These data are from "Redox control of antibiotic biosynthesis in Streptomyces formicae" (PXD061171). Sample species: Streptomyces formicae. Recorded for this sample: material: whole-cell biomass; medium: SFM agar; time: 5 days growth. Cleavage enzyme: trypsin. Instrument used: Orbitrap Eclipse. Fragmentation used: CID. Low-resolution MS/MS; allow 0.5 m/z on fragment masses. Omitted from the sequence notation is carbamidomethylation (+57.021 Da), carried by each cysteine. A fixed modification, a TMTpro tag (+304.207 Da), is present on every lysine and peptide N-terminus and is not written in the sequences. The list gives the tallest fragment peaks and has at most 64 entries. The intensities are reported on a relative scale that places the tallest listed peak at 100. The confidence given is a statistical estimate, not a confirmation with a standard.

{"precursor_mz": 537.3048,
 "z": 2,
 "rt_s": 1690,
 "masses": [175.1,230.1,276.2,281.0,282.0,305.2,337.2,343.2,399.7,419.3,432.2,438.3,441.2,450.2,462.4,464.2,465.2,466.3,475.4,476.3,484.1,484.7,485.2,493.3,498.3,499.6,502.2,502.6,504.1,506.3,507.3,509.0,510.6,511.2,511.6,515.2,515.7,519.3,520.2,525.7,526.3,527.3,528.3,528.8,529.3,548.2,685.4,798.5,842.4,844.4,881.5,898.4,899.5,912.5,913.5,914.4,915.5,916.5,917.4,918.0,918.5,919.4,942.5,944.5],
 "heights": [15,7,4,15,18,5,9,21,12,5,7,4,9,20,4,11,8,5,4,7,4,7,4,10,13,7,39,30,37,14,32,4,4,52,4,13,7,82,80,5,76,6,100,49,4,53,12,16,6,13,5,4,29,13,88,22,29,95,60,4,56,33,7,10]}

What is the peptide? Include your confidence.
GGEHLTR, high

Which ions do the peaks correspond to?
y1 = 175.1, y2 = 276.2, y4 = 526.3, b2 = 419.3, b3 = 548.2, b4 = 685.4, b4(2+) = 343.2, b5 = 798.5, b5(2+) = 399.7, b6 = 899.5, b6-H2O = 881.5, prec-H2O(2+) = 528.3, y4 iso1 = 527.3

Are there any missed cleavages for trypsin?
The peptide contains none.

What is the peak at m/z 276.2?
The peak at m/z 276.2 comes from y2, that is, the last 2 residues (TR), charge 1+.